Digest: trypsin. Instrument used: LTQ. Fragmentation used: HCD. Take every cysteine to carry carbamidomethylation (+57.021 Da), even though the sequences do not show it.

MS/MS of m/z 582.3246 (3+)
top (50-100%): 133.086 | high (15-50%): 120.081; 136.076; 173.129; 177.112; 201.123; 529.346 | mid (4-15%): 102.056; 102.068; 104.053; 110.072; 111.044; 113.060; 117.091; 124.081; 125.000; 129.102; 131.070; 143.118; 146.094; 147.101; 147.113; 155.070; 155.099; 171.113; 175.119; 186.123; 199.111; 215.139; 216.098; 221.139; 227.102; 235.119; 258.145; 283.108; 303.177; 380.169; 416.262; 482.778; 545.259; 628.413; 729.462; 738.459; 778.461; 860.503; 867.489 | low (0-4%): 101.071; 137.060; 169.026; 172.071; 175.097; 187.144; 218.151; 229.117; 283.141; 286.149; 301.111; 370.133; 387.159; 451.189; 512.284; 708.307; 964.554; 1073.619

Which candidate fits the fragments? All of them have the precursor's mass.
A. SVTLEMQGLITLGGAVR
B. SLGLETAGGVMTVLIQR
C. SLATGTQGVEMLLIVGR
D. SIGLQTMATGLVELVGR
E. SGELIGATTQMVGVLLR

SLGLETAGGVMTVLIQR (B). Matched b and y ion counts: 1 for A, 10 for B, 2 for C, 3 for D and 1 for E.

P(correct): 0.99
Peak assignments:
ion	m/z
a2	173.129
y4	529.346
b2	201.123
y6	729.462
y3	416.262
y5	628.413
y1	175.119
imm. M	104.053
y7	860.503
b3	258.145
y2	303.177
imm. E	102.056
y10	1073.619
imm. Q	101.071
y2-NH3	286.149